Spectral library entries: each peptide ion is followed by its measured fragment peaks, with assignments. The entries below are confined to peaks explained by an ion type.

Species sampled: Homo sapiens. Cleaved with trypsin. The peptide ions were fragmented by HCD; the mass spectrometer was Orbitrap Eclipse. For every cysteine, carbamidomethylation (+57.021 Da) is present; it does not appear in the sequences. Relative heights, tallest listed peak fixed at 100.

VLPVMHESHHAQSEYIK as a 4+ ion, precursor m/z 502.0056
(110.071 : 25) imm(H)
(136.075 : 22) imm(Y)
(147.113 : 19) y1
(185.165 : 71) a2
(213.159 : 27) b2
(488.245 : 29) y8++
(598.287 : 100) y15+++
(600.288 : 16) y10++
(664.819 : 17) y11++
(733.345 : 49) y12++
(798.861 : 65) y13++
(838.429 : 42) y7
(848.401 : 18) y14++
(848.898 : 21) y14++ isotope
P(correct): 99%

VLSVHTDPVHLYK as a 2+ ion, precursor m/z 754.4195
(110.071 : 79) imm(H)
(129.102 : 37) y1-H2O
(185.165 : 56) a2
(213.160 : 60) b2
(282.183 : 53) b3-H2O
(300.192 : 58) b3
(310.179 : 62) y2
(354.140 : 36) internal HTD
(447.270 : 43) internal PVHL
(536.324 : 39) b5
(543.293 : 90) b10++
(546.281 : 57) y9-H2O++
(555.294 : 80) y9++
(560.321 : 59) y4
(648.343 : 58) y11++
(752.400 : 97) b7
(756.447 : 100) y6
(948.511 : 78) b9
(972.517 : 59) y8
P(correct): 99%